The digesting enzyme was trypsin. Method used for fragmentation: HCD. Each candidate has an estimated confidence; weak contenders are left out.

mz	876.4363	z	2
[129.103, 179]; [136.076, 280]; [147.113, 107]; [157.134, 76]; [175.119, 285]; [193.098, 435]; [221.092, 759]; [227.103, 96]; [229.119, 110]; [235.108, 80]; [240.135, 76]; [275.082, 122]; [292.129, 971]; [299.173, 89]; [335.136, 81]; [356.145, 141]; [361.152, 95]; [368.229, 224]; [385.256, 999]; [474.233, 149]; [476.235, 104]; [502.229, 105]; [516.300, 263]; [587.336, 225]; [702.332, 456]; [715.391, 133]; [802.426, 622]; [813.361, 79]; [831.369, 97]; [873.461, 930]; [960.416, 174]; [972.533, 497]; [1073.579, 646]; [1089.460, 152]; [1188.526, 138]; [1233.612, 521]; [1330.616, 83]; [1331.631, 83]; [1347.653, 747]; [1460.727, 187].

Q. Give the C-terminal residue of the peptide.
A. Arginine (R)

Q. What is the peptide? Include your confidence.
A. GYALNC[+57.0215]TVASQAMPLR
Confidence in the match: almost certain

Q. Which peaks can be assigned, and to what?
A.
136.076,immonium Y
175.119,y(1)
193.098,a(2)
221.092,b(2)
235.108,int(YA)
275.082,int(NC[+57.0215])
292.129,b(3)
299.173,int(ALN)
361.152,int(C[+57.0215]TV)
368.229,y(3)-NH3
385.256,y(3)
502.229,b(5)-NH3
516.300,y(4)
587.336,y(5)
715.391,y(6)
802.426,y(7)
873.461,y(8)
972.533,y(9)
1073.579,y(10)
1233.612,y(11)
1330.616,y(12)-NH3
1331.631,y(12)-NH3+i
1347.653,y(12)
1460.727,y(13)

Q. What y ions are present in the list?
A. y1, y3, y4, y5, y6, y7, y8, y9, y10, y11, y12 and y13.

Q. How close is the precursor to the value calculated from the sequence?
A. m/z (calc) = 876.4320; error = +4.9 ppm.